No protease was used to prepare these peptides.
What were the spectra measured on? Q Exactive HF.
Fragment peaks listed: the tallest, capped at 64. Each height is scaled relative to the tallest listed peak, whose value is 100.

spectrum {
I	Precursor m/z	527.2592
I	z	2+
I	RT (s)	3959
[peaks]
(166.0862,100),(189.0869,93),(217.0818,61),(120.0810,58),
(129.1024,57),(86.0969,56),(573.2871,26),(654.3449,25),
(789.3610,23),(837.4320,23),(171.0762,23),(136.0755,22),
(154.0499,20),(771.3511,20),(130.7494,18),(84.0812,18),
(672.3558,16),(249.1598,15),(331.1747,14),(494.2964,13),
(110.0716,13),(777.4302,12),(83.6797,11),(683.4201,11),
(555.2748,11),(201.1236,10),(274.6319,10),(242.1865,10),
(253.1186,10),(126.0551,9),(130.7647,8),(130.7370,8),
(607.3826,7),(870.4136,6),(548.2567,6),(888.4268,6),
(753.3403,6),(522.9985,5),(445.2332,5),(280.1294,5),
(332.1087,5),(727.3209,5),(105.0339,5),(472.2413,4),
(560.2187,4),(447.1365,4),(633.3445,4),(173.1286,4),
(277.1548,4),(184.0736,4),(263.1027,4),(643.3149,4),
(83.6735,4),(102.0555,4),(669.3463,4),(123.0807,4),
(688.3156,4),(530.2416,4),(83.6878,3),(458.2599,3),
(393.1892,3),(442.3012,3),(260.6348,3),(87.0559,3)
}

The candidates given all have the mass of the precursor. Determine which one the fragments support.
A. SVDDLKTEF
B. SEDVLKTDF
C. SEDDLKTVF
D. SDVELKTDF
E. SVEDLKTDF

Option C, SEDDLKTVF. For the b and y ions, the match counts are 3 for A, 6 for B, 11 for C, 3 for D and 3 for E.

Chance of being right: 0.99
Peak assignments: y1 at 166.0862 | y4 at 494.2964 | y5 at 607.3826 | y7 at 837.4320 | b2 at 217.0818 | b3 at 332.1087 | b4 at 447.1365 | b5 at 560.2187 | b6 at 688.3156 | b7 at 789.3610 | b8 at 888.4268 | b7-H2O at 771.3511 | b8-H2O at 870.4136 | a2 at 189.0869 | internal TV-CO at 173.1286 | internal TV at 201.1236 | internal LK at 242.1865 | internal LKTV at 442.3012 | internal DLKT at 458.2599 | internal DDLK at 472.2413 | imm. K-NH3 at 84.0812 | imm. L/I at 86.0969 | imm. E at 102.0555 | imm. F at 120.0810